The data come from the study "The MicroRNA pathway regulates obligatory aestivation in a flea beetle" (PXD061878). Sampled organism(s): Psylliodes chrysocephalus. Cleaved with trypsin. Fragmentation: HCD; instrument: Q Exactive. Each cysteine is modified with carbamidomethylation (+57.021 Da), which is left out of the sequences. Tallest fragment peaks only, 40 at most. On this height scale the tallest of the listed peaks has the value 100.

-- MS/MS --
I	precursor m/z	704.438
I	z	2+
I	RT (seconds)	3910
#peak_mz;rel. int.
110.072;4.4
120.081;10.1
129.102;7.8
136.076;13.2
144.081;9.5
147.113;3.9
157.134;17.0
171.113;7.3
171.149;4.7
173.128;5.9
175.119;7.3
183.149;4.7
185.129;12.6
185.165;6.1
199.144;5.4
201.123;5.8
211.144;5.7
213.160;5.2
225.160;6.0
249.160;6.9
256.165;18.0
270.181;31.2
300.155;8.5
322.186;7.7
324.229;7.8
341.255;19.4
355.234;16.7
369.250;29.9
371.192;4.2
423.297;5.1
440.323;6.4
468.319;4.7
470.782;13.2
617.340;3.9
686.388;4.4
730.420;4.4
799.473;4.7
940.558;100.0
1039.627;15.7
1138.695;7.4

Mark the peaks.
940.56: y8, 270.18: b3, 369.25: b4, 341.26: a4, 256.17: int GVV, 355.23: int GVVV, 1039.63: y9, 470.78: y8^2, 324.23: int PLI, 1138.70: y10, 171.11: b2, 175.12: y1, 440.32: a5, 211.14: int PL, 199.14: int VV, 423.30: int VPLI, 183.15: int PL-CO, 468.32: b5, 171.15: int VV-CO, 730.42: y6, 617.34: y5

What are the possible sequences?
* IGVVVPLINTNLR	99%